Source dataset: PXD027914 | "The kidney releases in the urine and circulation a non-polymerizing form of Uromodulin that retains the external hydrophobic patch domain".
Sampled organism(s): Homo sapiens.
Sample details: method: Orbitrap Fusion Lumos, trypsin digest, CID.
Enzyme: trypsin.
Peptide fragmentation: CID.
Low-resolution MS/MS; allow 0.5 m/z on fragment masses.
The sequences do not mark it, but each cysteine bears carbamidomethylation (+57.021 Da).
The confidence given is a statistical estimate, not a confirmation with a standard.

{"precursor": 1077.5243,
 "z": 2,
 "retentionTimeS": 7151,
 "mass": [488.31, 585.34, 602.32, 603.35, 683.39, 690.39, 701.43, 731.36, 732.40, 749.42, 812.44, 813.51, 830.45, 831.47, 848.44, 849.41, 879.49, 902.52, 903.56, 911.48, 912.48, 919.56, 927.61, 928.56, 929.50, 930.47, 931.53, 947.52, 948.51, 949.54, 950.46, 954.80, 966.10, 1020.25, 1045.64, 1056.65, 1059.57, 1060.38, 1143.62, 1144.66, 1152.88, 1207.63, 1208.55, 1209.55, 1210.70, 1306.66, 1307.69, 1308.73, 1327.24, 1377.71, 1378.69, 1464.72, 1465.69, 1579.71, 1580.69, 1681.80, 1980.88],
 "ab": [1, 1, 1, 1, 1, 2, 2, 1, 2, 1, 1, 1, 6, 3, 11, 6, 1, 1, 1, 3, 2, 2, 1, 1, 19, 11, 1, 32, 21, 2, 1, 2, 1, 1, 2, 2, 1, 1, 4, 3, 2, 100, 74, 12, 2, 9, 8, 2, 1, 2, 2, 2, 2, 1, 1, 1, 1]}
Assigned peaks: y4 (488.31) | y6 +ML (732.40) | y7 +M(+15.99) (879.49) | y10 +PCA (1207.63) | y11 +V (1306.66) | y12 +A (1377.71) | b9 (848.44) | b10 +V (947.52) | b9-18 (830.45) | b10-18 (929.50) | a10 (919.56) | b9-18 13C (831.47) | b9 13C (849.41) | b10-18 13C (930.47) | b10 13C (948.51) | y10 13C (1208.55) | y11 13C (1307.69) | y12 13C (1378.69)
Best match: VFVGATDSAVPCAM(+15.99)MLELAR, 0.80; VFVGATDSAVPCAMM(+15.99)LELAR, 0.20
Localization is not certain.
Organism: Homo sapiens